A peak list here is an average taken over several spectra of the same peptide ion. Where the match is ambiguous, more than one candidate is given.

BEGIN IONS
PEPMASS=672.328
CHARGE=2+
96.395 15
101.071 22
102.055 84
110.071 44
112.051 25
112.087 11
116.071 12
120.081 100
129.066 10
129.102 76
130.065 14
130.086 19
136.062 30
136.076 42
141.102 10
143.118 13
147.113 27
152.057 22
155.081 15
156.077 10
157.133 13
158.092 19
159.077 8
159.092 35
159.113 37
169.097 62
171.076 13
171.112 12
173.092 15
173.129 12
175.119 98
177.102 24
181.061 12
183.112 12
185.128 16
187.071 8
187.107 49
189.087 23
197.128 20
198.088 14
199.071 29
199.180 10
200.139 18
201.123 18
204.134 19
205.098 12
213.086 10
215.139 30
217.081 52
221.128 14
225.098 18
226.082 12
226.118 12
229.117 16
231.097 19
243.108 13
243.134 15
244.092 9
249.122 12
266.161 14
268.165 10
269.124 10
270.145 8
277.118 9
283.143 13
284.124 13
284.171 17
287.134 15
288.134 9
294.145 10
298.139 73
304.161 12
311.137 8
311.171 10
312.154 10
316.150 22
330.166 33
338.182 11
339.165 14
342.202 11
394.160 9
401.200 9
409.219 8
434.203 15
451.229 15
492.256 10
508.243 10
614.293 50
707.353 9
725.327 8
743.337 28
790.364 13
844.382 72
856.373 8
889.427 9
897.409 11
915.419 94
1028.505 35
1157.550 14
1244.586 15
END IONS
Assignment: VSELATEYFER
ID confidence: 99%
Mods: none
Molecular formula: C60H90N14O21
Calculated mass: 1342.6405 Da
Matched intensity: 47%
Marked peaks: 175.119 y1, 304.161 y2, 451.229 y3, 614.293 y4, 743.337 y5, 844.382 y6, 915.419 y7, 1028.505 y8, 1157.550 y9, 1244.586 y10, 187.107 b2, 316.150 b3, 158.092 y1-NH3, 287.134 y2-NH3, 434.203 y3-NH3, 725.327 y5-H2O, 897.409 y7-H2O, 169.097 b2-H2O, 298.139 b3-H2O, 159.113 a2, 312.154 internal-SEL-H2O, 330.166 internal-SEL, 394.160 internal-TEY, 401.200 internal-SELA, 102.055 immonium E, 112.087 immonium R-NH3, 120.081 immonium F, 136.076 immonium Y

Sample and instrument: The sample originates from Escherichia coli. The method of fragmentation was HCD.